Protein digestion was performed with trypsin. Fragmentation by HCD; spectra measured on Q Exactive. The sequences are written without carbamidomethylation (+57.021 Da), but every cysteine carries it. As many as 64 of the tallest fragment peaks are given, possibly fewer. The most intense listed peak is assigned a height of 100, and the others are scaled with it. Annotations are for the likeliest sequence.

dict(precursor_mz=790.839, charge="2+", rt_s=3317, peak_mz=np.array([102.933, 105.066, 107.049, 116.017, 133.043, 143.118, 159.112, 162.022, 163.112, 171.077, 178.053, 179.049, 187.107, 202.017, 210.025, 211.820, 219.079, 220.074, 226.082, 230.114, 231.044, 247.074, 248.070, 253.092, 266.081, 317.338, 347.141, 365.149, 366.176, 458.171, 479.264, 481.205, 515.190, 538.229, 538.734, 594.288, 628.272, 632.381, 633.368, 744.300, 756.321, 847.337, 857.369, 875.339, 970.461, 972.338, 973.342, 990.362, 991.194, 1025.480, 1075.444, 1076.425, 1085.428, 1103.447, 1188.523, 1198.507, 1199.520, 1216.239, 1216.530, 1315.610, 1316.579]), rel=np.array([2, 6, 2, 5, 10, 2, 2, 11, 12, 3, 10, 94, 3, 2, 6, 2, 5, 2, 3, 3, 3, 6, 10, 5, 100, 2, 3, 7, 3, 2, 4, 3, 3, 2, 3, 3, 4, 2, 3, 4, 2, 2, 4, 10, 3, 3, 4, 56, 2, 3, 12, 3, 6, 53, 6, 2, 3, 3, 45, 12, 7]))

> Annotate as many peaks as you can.
179.049: y1, 266.081: y2, 365.149: y3, 247.074: b2, 875.339: b7, 990.362: b8, 1103.447: b9, 1216.530: b10, 1315.610: b11, 248.070: y2-H2O, 347.141: y3-H2O, 458.171: b4-H2O, 973.342: b8-NH3, 1085.428: b9-H2O, 219.079: a2, 847.337: a7, 159.112: VS-CO internal, 187.107: VS internal, 230.114: TQ internal, 253.092: DH internal, 366.176: HDI internal, 479.264: HDII internal, 481.205: DHDI internal, 515.190: FDHD internal, 133.043: imm(C(cam))

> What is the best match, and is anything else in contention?
DMTQFDHDIIVSC
Reliability: 98%

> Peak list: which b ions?
b2, b7, b8, b9, b10 and b11.

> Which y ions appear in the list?
y1, y2 and y3.

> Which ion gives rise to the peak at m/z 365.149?
Peak m/z 365.149 -> y3: the last 3 residues (VSC), charge 1+.

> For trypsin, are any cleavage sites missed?
No, none.